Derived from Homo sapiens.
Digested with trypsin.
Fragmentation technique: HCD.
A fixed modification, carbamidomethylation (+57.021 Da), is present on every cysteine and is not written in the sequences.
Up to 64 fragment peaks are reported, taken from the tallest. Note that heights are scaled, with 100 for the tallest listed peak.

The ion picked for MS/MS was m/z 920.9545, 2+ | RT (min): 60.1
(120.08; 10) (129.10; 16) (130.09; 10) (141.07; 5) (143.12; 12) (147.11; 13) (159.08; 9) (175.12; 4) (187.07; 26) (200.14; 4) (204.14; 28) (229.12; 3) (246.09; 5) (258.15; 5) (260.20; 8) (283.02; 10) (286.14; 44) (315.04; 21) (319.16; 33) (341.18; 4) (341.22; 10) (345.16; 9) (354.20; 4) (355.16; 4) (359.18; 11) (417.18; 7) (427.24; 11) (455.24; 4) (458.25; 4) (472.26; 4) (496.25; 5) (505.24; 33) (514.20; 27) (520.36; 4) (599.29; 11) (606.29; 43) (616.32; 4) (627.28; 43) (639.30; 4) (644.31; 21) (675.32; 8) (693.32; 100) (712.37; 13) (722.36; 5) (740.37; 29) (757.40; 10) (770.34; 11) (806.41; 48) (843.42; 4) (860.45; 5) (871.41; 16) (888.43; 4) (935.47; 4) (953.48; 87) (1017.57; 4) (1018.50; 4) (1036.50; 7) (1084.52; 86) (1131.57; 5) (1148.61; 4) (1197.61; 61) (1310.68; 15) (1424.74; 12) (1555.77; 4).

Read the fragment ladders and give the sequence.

The precursor m/z of 920.9545 at charge 2+ translates to a neutral mass of 1839.894 Da.

Reading from the C-terminal end, the y series starts at water plus a proton (19.018):
y1 147.11: +128.09 = K
y2 204.14: +57.03 = G
y3 319.16: +115.02 = D
y4 505.24: +186.08 = W
y5 606.29: +101.05 = T
y6 693.32: +87.03 = S
y7 806.41: +113.09 = L/I
y8 953.48: +147.07 = F
y9 1084.52: +131.04 = M
y10 1197.61: +113.09 = L/I
y11 1310.68: +113.07 = L/I
y12 1424.74: +114.06 = N
y13 1555.77: +131.03 = M
Subtracting the last y ion from MH+: 285.13 = a gap consistent with E + R, or V + W

We read the b series from the N-terminus, starting from a proton (1.007):
b 187.07: +186.06 = a gap consistent with W, or A + D, or E + G
b 286.14: +99.07 = V
b 417.18: +131.04 = M
b 644.31: +227.13 = a gap consistent with A + R, or L/I + N, or Q + V
b 757.40: +113.09 = L/I
b 888.43: +131.03 = M

From these steps alone: <186.06>VMNLLMFLSTWDGK. Read L as L or I.

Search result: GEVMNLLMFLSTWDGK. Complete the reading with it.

GE weighs 186.064, for the gap of 186.06.
Total: 1839.890 Da calculated, 1839.894 Da from the precursor.

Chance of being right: 99%
Ions assigned:
  120.08 imm. F
  129.10 y1-H2O
  130.09 y1-NH3
  147.11 y1
  159.08 a2
  187.07 b2
  204.14 y2
  229.12 internal-EV
  246.09 internal-MN
  258.15 a3
  286.14 b3
  319.16 y3
  341.22 internal-NLL
  345.16 internal-VMN
  359.18 internal-MNL
  417.18 b4
  472.26 internal-MNLL
  505.24 y4
  514.20 b5-NH3
  606.29 y5
  616.32 a6
  627.28 b6-NH3
  644.31 b6
  675.32 y6-H2O
  693.32 y6
  740.37 b7-NH3
  757.40 b7
  806.41 y7
  871.41 b8-NH3
  888.43 b8
  935.47 y8-H2O
  953.48 y8
  1084.52 y9
  1131.57 b10-NH3
  1197.61 y10
  1310.68 y11
  1424.74 y12
  1555.77 y13